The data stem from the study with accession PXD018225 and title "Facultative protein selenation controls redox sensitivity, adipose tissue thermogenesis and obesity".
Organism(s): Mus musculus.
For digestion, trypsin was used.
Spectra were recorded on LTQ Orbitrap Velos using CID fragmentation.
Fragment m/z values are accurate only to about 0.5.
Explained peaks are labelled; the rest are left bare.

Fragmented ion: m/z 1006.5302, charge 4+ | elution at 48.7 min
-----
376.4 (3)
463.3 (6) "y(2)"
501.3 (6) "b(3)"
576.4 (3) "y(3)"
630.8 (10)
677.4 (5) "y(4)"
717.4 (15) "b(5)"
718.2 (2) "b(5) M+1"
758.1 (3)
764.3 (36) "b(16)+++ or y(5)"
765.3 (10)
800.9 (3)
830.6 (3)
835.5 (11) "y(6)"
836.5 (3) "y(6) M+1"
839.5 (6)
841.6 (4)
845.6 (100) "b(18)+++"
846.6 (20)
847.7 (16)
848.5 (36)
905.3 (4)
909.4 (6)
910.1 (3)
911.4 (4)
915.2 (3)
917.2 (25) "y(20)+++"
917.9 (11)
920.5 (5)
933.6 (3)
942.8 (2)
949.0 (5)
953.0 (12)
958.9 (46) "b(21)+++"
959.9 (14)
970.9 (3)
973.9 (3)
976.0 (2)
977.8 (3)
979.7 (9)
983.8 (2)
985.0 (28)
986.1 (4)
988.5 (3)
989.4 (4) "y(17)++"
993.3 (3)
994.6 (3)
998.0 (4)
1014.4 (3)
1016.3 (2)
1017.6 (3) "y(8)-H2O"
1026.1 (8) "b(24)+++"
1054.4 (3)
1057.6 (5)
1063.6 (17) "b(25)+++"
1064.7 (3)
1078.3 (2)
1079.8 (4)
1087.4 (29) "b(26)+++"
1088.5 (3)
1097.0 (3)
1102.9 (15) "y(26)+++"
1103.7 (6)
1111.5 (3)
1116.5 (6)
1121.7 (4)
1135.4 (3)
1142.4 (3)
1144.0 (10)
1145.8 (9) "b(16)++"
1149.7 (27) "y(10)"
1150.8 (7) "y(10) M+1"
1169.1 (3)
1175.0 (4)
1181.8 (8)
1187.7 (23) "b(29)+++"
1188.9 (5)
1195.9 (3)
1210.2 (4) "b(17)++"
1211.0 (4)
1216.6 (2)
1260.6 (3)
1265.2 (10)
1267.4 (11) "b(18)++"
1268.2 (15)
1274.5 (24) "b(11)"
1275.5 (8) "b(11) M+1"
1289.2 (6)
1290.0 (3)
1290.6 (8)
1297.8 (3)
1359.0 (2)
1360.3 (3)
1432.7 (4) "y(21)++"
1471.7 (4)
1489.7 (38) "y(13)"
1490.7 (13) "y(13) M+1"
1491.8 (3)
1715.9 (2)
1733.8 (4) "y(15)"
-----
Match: [TMT6plex]-VGDTDGTGNLDGK[TMT6plex]K[TMT6plex]EDEDPQDGGSLASTLSK[TMT6plex] - almost certain
Molecular formula: C157[13C]16H284N40[15N]4O64
Calculated monoisotopic mass: 4022.0739 Da
Mass error: +4.4 ppm
Intensity explained: 55%
Backbone bonds with an ion: 15 of 30
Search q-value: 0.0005
Protein: G patch domain-containing protein 8 (Gpatch8, A2A6A1)
Residues: 346-376
Organism: Mus musculus
Precursor neutral mass: 4022.092 Da